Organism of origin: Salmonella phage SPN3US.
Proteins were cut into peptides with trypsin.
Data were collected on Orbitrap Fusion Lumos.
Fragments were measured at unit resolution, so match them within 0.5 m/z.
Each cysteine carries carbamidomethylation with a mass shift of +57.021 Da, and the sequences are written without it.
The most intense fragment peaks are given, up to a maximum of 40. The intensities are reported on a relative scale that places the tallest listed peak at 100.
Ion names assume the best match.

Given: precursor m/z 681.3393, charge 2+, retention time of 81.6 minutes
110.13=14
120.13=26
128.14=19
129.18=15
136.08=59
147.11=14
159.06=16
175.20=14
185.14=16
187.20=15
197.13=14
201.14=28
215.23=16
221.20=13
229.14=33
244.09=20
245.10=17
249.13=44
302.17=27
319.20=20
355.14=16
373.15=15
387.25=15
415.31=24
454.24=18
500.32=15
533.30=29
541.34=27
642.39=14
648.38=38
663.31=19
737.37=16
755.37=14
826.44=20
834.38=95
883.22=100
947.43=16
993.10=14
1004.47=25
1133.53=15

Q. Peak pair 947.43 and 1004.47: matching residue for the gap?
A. Gap: 57.04 | Match: glycine (G) | Residue mass: 57.02

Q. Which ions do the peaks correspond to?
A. 175.20 y1, 319.20 y3, 533.30 y5, 648.38 y6, 834.38 y7, 947.43 y8, 1004.47 y9, 1133.53 y10, 229.14 b2, 302.17 y3-NH3, 201.14 a2, 387.25 a4, 500.32 a5, 415.31 b4 or y4-NH3, 159.06 W immonium

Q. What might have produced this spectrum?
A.
1. IDEGLWDTLSGR [very high]

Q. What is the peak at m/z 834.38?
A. At m/z 834.38 the ion is y7, which denotes the last 7 residues (WDTLSGR), charge 1+.

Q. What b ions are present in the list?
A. b2.

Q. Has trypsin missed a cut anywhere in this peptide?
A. Zero.

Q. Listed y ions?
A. y1, y3, y5, y6, y7, y8, y9 and y10.